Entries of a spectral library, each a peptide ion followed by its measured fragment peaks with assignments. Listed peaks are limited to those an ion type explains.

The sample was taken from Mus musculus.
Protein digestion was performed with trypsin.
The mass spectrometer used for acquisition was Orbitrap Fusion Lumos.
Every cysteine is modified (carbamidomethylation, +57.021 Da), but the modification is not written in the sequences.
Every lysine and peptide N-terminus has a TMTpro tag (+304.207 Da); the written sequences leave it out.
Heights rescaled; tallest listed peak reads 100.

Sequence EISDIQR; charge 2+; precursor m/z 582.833
101.071	9	imm Q
102.055	3	imm E
112.087	10	imm R-NH3
158.093	9	y1-NH3
175.120	68	y1
201.124	5	int IS
203.068	3	int SD
229.121	3	int DI
242.152	8	int IQ
286.152	17	y2-NH3
303.178	10	y2
305.215	9	cleaved tag
316.152	10	int ISD
399.237	7	y3-NH3
406.262	4	a1
416.264	100	y3
434.258	25	b1
514.264	4	y4-NH3
531.292	7	y4
547.347	10	b2
616.367	4	b3-H2O
618.322	7	y5
634.381	7	b3
714.381	4	y6-NH3
731.406	33	y6
749.403	79	b4
862.489	10	b5
Conf.: highly likely, 85%
Alternatives: ELSDLQR - less likely, 15%

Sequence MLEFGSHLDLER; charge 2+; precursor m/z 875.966
110.072	84	imm H
120.081	17	imm F
175.120	72	y1
305.217	72	cleaved tag
408.261	15	a1
417.249	100	y3
436.258	38	b1
515.253	13	y4-NH3
667.849	27	b9 2+
678.387	20	b3
782.419	15	y6
825.443	12	b4
951.501	17	b6-H2O
969.517	19	b6
1073.546	45	y9
1315.675	19	y11
1576.785	20	b11
Conf.: almost certain, 99%

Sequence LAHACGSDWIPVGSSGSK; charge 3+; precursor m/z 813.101
110.072	29	imm H
159.092	12	imm W
169.135	21	int PV-CO
197.129	7	int PV
232.077	4	int AC
254.150	6	int PVG
305.216	9	cleaved tag
313.703	22	b3 2+
349.221	15	b4 2+
390.305	7	a1
418.300	20	b1
420.120	11	int CGSD
429.236	15	b5 2+
451.323	14	y1
457.747	9	b6 2+
489.338	28	b2
492.259	8	b7-H2O 2+
501.265	8	b7 2+
511.799	4	y8 2+
538.356	7	y2
549.770	12	b8-H2O 2+
558.778	100	b8 2+
595.377	15	y3
598.402	9	a3
626.398	31	b3
651.815	9	b9 2+
669.437	3	a4
682.410	15	y4
697.438	21	b4
769.438	11	y5
826.463	33	y6
925.540	6	y7
1004.575	5	y8-H2O
1022.585	34	y8
1116.554	16	b8
1274.639	5	a9
1302.635	4	b9
Conf.: almost certain, 99%

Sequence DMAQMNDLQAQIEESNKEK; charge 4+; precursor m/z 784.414
101.071	25	imm Q
104.053	22	imm M
305.216	17	cleaved tag
361.120	16	int MND
420.245	21	b1
451.322	32	y1
551.285	51	b2
580.367	10	y2
594.324	8	a3
607.374	15	y5 2+
622.322	61	b3
671.899	16	y6 2+
736.421	28	y7 2+
750.380	100	b4
792.959	20	y8 2+
881.418	17	b5
892.508	17	y10 2+
995.463	10	b6
1110.478	37	b7
Conf.: almost certain, 99%